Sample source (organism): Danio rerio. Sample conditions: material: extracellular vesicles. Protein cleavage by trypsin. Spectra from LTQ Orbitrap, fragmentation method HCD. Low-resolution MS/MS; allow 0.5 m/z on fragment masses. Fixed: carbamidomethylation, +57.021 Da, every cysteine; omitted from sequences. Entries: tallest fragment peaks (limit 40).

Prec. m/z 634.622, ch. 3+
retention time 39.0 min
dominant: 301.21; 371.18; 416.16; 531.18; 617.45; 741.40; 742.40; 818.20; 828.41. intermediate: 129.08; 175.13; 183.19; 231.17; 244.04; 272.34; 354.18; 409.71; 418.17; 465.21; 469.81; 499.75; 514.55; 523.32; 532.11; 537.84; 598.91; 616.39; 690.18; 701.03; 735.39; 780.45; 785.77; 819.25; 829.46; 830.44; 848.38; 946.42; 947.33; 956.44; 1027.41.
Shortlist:
1. YHDCGGQQQSPIDIQR (confident, 99%)
Chemical formula: C78H120N26O28S | Matched intensity: 63% | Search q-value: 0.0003 | Taxon: Danio rerio | Observed mass: 1900.844 Da | Residues whose order the peaks leave open: Y1-H2, D3-G6, P11-I12, D13-Q15
Ions assigned: 175.13 (y1), 301.21 (b2), 371.18 (y6^2+), 409.71 (b7^2+), 416.16 (b3 or y3), 469.81 (y8-H2O^2+), 531.18 (y4), 537.84 (b9^2+), 690.18 (b6), 741.40 (y6), 742.40 (y6 iso1), 818.20 (b7), 819.25 (b7 iso1), 828.41 (y7), 829.46 (y7 iso1), 946.42 (b8), 947.33 (b8 iso1), 956.44 (y8)